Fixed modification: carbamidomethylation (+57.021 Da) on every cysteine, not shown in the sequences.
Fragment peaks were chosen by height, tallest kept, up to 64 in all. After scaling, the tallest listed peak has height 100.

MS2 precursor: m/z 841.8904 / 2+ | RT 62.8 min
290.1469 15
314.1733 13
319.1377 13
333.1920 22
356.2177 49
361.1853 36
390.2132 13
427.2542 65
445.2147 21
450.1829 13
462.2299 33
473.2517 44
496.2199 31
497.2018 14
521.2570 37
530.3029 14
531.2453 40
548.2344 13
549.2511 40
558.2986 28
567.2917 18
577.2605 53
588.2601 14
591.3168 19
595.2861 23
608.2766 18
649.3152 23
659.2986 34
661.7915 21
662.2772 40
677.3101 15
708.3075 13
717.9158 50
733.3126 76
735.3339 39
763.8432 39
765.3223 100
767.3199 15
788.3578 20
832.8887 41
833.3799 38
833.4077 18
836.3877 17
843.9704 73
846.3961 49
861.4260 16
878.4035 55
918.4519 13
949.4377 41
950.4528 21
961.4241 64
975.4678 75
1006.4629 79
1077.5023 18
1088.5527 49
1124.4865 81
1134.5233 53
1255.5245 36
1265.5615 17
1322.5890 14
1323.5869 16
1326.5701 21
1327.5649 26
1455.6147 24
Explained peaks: 462.23 y4, 577.26 y5, 708.31 y6, 765.32 y7, 878.40 y8, 949.44 y9, 1006.46 y10, 1077.50 y11, 1134.52 y12, 1265.56 y13, 661.79 y14 2+, 735.33 y15 2+, 763.84 y16 2+, 361.19 b4, 549.25 b6, 677.31 b8, 918.45 b11, 975.47 b12, 1322.59 b15, 531.25 b6-H2O, 588.26 b7-H2O, 659.30 b8-H2O, 333.19 a4, 521.26 a6, 649.32 a8, 832.89 prec-H2O 2+, 833.38 prec-NH3 2+, 1323.59 b15 isotope
Candidate sequences:
1) GVGFGMGAGALGMDTGER: 0.99
Elemental formula: C69H111N21O24S2
Calculated monoisotopic mass: 1681.7552 Da
Mass error: +6.5 ppm
Matched intensity: 48%
Bonds covered: 14 of 17
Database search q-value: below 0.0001
Neutral mass: 1681.766 Da
Looks chimeric with: IIEAMYDLANEEDR (2+, m/z 841.39): 290.15 y2, 356.22 b3, 427.25 b4, 548.23 y4, 558.30 b5, 662.28 y5, 733.31 y6, 836.39 b7, 846.40 y7, 961.42 y8, 1124.49 y9, 1255.52 y10, 1326.57 y11, 1455.61 y12

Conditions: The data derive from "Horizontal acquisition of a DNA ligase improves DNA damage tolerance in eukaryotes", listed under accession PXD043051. Sample organism: Adineta vaga. Digestion was done with trypsin. The spectra were recorded on timsTOF Pro.